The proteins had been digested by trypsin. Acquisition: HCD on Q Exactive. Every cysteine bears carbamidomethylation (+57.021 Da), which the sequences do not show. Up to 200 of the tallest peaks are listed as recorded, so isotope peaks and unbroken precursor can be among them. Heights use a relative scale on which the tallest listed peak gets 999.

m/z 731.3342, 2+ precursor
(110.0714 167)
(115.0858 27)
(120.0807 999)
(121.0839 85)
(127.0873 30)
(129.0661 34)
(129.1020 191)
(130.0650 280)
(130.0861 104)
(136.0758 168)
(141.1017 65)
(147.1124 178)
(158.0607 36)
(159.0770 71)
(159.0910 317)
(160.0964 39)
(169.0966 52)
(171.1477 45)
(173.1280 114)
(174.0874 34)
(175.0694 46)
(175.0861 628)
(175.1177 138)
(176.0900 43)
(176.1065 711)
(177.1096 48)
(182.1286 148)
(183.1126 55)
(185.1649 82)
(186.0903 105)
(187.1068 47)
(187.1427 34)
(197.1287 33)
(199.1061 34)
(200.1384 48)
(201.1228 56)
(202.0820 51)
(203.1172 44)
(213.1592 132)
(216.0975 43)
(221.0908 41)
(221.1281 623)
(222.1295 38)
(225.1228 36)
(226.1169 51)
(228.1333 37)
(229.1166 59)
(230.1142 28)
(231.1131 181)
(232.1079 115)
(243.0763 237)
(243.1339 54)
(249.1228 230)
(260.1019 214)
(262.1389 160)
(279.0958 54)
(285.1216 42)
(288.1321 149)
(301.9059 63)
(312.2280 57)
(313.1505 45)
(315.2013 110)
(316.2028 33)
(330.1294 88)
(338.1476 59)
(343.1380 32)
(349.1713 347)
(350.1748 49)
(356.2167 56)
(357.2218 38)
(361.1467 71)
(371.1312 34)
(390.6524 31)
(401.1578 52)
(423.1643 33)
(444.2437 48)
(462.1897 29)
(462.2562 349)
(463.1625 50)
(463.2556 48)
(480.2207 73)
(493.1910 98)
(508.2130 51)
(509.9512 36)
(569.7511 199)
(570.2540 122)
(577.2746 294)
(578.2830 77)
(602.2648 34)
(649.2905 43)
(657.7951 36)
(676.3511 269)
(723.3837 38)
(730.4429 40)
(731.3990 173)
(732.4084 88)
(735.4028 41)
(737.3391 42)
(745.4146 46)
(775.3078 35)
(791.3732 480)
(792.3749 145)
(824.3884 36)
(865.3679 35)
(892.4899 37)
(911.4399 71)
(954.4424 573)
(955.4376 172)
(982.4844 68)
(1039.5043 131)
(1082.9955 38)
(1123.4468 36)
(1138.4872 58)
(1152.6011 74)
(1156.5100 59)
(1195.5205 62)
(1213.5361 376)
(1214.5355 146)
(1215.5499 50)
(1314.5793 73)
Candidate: FTGW(+15.99)YDVDLSDK (prob. 90%)
Modifications: oxidation on W4 | Mass error: +5.4 ppm | Share of listed intensity explained: 61% | Cleavages seen: 11 of 11 | Order not shown by the fragments: none
Assignments: 120.0807 immonium F | 121.0839 immonium F+i | 129.1020 y1-H2O | 130.0861 y1-NH3 | 136.0758 immonium Y | 147.1124 y1 | 159.0770 internal-TG | 159.0910 immonium W | 160.0964 immonium W+i | 173.1280 internal-LS-CO | 183.1126 internal-LS-H2O | 201.1228 internal-LS | 221.1281 a2 | 222.1295 a2+i | 229.1166 internal-DL | 231.1131 b2-H2O | 232.1079 internal-GW(+15.99)-CO | 249.1228 b2 | 260.1019 internal-GW(+15.99) | 262.1389 y2 | 279.0958 internal-YD | 288.1321 b3-H2O | 330.1294 internal-DVD | 343.1380 internal-TGW(+15.99)-H2O | 349.1713 y3 | 350.1748 y3+i | 361.1467 internal-TGW(+15.99) | 423.1643 internal-GW(+15.99)Y | 444.2437 y4-H2O | 462.2562 y4 | 463.2556 y4+i | 480.2207 a4 | 493.1910 internal-YDVD | 508.2130 b4 | 569.7511 y9-H2O^2 | 570.2540 y9-H2O^2+i | 577.2746 y5 | 578.2830 y5+i | 649.2905 y11-NH3^2 | 657.7951 y11^2 | 676.3511 y6 | 791.3732 y7 | 792.3749 y7+i | 954.4424 y8 | 955.4376 y8+i | 1138.4872 y9-H2O | 1156.5100 y9 | 1195.5205 y10-H2O | 1213.5361 y10 | 1214.5355 y10+i | 1314.5793 y11